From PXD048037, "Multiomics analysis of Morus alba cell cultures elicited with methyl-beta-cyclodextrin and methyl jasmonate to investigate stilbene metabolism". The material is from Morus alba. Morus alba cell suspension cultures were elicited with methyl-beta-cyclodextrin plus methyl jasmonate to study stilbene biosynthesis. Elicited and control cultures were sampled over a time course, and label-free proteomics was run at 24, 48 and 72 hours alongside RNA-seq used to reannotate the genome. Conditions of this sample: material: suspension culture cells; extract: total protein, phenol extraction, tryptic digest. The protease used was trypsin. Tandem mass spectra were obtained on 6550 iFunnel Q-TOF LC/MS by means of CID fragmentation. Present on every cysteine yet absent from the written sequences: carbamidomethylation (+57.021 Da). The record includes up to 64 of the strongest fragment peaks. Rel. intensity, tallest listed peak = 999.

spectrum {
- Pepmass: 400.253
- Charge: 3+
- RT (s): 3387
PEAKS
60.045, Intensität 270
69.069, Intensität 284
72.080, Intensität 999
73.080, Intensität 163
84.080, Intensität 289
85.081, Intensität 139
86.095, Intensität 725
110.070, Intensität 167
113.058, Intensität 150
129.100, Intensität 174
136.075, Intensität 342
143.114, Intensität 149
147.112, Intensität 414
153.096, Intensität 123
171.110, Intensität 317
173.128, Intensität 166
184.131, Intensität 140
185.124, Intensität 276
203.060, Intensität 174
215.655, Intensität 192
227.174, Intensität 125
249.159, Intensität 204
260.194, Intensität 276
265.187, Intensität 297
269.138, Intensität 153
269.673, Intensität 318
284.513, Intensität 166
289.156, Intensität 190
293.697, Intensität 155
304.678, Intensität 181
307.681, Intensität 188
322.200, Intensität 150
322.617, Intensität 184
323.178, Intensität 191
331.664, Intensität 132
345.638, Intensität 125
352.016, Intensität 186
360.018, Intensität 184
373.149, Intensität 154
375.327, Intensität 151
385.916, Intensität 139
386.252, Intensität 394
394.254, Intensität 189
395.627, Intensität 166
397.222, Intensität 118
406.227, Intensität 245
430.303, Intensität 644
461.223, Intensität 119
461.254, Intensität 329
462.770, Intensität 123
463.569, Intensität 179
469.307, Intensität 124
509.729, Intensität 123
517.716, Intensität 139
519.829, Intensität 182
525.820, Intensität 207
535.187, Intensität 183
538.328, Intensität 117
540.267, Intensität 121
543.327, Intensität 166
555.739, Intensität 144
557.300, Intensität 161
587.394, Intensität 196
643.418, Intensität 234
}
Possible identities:
1. IAK(+43.01)LSGGVAVIK 40%
2. LAK(+43.01)LSGGVAVLK 40%
The I/L forms fit the peaks equally well.
Measured neutral mass: 1197.737 Da
Annotation, assuming the first: 147.112 y1, 260.194 y2, 430.303 y4, 215.655 y4 2+, 265.187 y5 2+, 293.697 y6 2+, 643.418 y7, 543.327 y11 2+, 185.124 b2, 469.307 b4, 129.100 y1-H2O, 538.328 b5-H2O, 269.673 b5-H2O 2+, 394.254 precursor-H2O 3+, 60.045 S immonium, 72.080 V immonium, 84.080 K-NH3 immonium, 86.095 L/I immonium